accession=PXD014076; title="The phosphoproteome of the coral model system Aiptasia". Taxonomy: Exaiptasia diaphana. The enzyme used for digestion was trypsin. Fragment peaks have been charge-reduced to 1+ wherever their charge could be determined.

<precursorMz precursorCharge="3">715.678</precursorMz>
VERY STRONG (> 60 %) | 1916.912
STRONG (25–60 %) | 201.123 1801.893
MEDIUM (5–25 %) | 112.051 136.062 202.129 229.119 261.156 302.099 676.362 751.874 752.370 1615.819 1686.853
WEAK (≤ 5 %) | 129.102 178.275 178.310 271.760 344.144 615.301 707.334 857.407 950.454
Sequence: DLDDALEDLQQKEEELNK
Confidence: probable, 90%
Molecular formula: C89H145N23O38
Monoisotopic mass: 2144.0121 Da
Matched intensity: 83%
Cleavages seen: 6 of 17
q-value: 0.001
Measured neutral mass: 2144.012 Da
Residues the ladder does not order: D1-L2, E7-L16, N17-K18
What each peak is:
261.156: y2 +NK
751.874: y12++
1615.819: y13 +L
1686.853: y14 +A
1801.893: y15 +D
1916.912: y16 +D
229.119: b2 +DL
344.144: b3 +D
129.102: y1-H2O
615.301: y5-NH3
950.454: y16-NH3++
201.123: a2
302.099: int. DDA
202.129: a2 iso1